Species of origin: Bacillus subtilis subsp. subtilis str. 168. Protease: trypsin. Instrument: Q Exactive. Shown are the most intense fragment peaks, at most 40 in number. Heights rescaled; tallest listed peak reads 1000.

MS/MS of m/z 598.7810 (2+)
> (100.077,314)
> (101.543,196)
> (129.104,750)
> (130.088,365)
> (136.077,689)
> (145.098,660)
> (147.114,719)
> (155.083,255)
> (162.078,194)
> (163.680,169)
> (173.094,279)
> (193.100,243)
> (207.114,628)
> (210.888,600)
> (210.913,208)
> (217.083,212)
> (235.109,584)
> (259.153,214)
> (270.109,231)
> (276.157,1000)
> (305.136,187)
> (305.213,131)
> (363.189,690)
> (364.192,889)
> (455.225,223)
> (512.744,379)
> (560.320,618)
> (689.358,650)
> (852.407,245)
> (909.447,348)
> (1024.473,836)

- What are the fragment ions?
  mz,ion
147.11,y1
276.16,y2
560.32,y5
689.36,y6
852.41,y7
909.45,y8
455.23,y8^2
1024.47,y9
512.74,y9^2
173.09,b2
129.10,y1-H2O
130.09,y1-NH3
155.08,b2-H2O
270.11,b3-H2O
145.10,a2
217.08,internal TD
136.08,immonium Y

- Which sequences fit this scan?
  ATDGYEGAREK (0.99)